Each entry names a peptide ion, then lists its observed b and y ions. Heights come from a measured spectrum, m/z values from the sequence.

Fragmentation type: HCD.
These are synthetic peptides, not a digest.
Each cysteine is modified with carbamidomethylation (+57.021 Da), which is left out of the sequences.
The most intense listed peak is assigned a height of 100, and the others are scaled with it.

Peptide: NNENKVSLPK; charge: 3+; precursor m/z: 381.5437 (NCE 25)
122.586 1 y2(2+)
147.113 10 y1
222.644 3 y4(2+)
229.093 7 b2
244.166 100 y2
272.179 3 y5(2+)
336.226 4 y6(2+)
357.250 15 y3
358.136 4 b3
393.248 21 y7(2+)
444.282 77 y4
457.769 13 y8(2+)
472.179 2 b4
514.790 27 y9(2+)
543.350 19 y5
600.274 2 b5
671.445 3 y6
785.488 2 y7

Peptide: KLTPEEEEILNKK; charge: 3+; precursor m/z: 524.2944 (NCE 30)
147.113 7 y1
242.186 10 b2
251.671 6 y4(2+)
275.208 11 y2
308.213 19 y5(2+)
343.234 23 b3
372.734 8 y6(2+)
389.251 25 y3
437.256 9 y7(2+)
440.287 4 b4
478.732 6 b8(2+)
501.777 3 y8(2+)
502.335 57 y4
569.329 22 b5
614.825 100 y10(2+)
615.419 35 y5
665.348 86 y11(2+)
698.372 25 b6
712.885 6 b12(2+)
721.891 26 y12(2+)
744.461 30 y6
827.415 18 b7
873.504 16 y7
956.457 26 b8
1002.547 7 y8
1069.541 5 b9
1228.642 6 y10

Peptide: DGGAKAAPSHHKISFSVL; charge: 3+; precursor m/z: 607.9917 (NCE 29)
132.102 71 y1
230.077 14 b3
231.170 39 y2
301.114 14 b4
429.209 7 b5
446.717 11 b10(2+)
465.774 7 y8(2+)
500.246 18 b6
515.247 18 b11(2+)
571.283 36 b7
579.294 18 b12(2+)
626.346 4 y11(2+)
635.836 14 b13(2+)
679.352 25 b14(2+)
697.383 14 y13(2+)
752.886 18 b15(2+)
755.368 14 b9
761.430 11 y14(2+)
793.482 7 y7
796.402 100 b16(2+)
845.937 46 b17(2+)
892.427 18 b10
930.541 11 y8
1029.486 7 b11

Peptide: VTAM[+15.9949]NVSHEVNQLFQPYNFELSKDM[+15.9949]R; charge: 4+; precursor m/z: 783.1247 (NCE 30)
175.119 2 y1
201.123 24 b2
322.154 37 y2
419.196 3 b4
428.703 2 b8(2+)
437.181 5 y3
493.224 14 b9(2+)
521.255 3 y8(2+)
542.758 6 b10(2+)
565.276 5 y4
578.277 7 y9(2+)
599.780 14 b11(2+)
632.307 5 b6
652.308 18 y5
659.808 3 y10(2+)
663.809 33 b12(2+)
708.335 100 y11(2+)
720.351 12 b13(2+)
765.392 24 y6
772.364 14 y12(2+)
833.397 2 y20(3+)
845.898 34 y13(2+)
894.435 15 y7
902.440 10 y14(2+)
904.434 6 y22(3+)
977.125 3 y24(3+)
985.441 12 b9
1023.491 9 y16(2+)
1041.503 8 y8
1084.509 14 b10
1155.546 8 y9
1198.552 8 b11
1326.611 6 b12
1415.662 27 y11
1439.695 2 b13

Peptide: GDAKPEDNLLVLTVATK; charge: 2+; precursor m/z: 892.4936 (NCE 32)
147.113 8 y1
173.056 3 b2
244.093 4 b3
248.160 18 y2
319.198 23 y3
372.188 8 b4
418.266 10 y4
469.241 4 b5
470.722 4 b9(2+)
519.314 18 y5
527.264 7 b10(2+)
576.798 7 b11(2+)
598.283 2 b6
632.398 26 y6
683.864 4 b13(2+)
706.903 34 y13(2+)
713.310 7 b7
731.466 16 y7
770.951 15 y14(2+)
806.469 23 y15(2+)
827.353 3 b8
844.550 13 y8
940.437 8 b9
957.634 3 y9
1053.521 9 b10
1071.677 10 y10
1152.589 9 b11
1186.704 8 y11
1265.674 5 b12
1315.747 5 y12
1366.721 3 b13
1412.800 100 y13
1536.827 1 b15

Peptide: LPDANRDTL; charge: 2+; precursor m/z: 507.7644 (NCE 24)
132.102 1 y1
211.144 5 b2
326.171 2 b3
391.693 1 b7(2+)
397.208 1 b4
442.217 9 b8(2+)
451.222 100 y8(2+)
618.321 3 y5
689.358 5 y6
804.385 18 y7
883.427 1 b8
901.437 13 y8

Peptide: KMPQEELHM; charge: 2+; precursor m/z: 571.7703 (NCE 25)
150.058 3 y1
260.143 27 b2
287.117 15 y2
400.201 8 y3
442.203 75 y7(2+)
497.245 43 b8(2+)
507.723 21 y8(2+)
529.244 3 y4
614.297 2 b5
658.286 5 y5
743.339 5 b6
786.345 2 y6
856.423 13 b7
883.398 100 y7
1014.438 15 y8

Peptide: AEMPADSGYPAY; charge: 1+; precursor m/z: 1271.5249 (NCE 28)
182.081 1 y1
201.087 7 b2
253.118 4 y2
332.127 8 b3
350.171 91 y3
429.180 7 b4
500.217 7 b5
513.234 29 y4
570.256 1 y5
615.244 11 b6
657.288 4 y6
702.276 16 b7
759.298 43 b8
772.315 3 y7
922.361 100 b9
940.405 48 y9
1019.414 4 b10
1071.445 9 y10
1090.451 7 b11

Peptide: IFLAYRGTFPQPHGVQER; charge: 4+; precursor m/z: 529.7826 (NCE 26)
261.160 13 b2
411.714 5 y7(2+)
524.270 3 y9(2+)
557.950 3 y14(3+)
581.629 17 y15(3+)
588.310 3 y5
619.324 100 y16(3+)
668.346 49 y17(3+)
725.369 1 y6
822.422 6 y7

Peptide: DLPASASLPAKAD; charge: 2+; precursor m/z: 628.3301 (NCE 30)
134.045 2 y1
205.082 5 y2
229.118 9 b2
326.171 6 b3
333.177 8 y3
397.208 3 b4
404.214 3 y4
484.240 2 b5
501.267 51 y5
514.275 100 y11(2+)
614.351 8 y6
642.309 2 b7
701.383 13 y7
772.420 9 y8
859.452 22 y9
930.489 10 y10
1027.542 16 y11

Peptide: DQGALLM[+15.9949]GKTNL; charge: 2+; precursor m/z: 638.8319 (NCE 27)
132.102 10 y1
244.093 100 b2
246.145 19 y2
301.114 93 b3
347.193 12 y3
372.151 80 b4
396.718 5 y7(2+)
453.260 5 y8(2+)
465.739 2 b9(2+)
475.287 9 y4
485.235 36 b5
488.778 2 y9(2+)
516.263 5 b10(2+)
517.289 5 y10(2+)
532.309 65 y5
573.285 10 b11(2+)
598.320 29 b6
679.344 83 y6
745.355 12 b7
792.428 95 y7
905.512 62 y8
930.471 6 b9
976.550 14 y9
1031.519 14 b10
1033.571 69 y10
1145.562 5 b11

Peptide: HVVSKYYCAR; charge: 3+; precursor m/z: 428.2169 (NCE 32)
175.119 14 y1
237.135 54 b2
246.156 10 y2
276.169 1 b5(2+)
285.129 3 y4(2+)
336.203 17 b3
357.700 8 b6(2+)
366.660 2 y5(2+)
406.187 54 y3
423.235 10 b4
430.708 10 y6(2+)
439.232 1 b7(2+)
474.224 12 y7(2+)
523.758 8 y8(2+)
551.330 7 b5
569.250 100 y4
573.292 5 y9(2+)
732.313 56 y5
860.408 6 y6
947.440 14 y7

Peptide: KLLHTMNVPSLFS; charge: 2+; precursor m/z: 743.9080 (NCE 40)
106.050 12 y1
242.186 8 b2
253.118 88 y2
355.270 10 b3
362.712 8 b6(2+)
419.734 49 b7(2+)
469.268 37 b8(2+)
492.329 45 b4
550.287 27 y5
593.377 18 b5
724.417 22 b6
838.460 73 b7
937.529 100 b8
1121.614 12 b10
1234.698 8 b11

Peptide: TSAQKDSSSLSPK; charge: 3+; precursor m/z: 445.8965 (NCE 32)
147.113 18 y1
189.087 40 b2
244.166 100 y2
331.198 43 y3
444.282 11 y4
474.753 37 y9(2+)
531.314 35 y5
538.783 7 y10(2+)
574.301 46 y11(2+)
617.817 75 y12(2+)
705.378 36 y7
820.405 76 y8
948.500 53 y9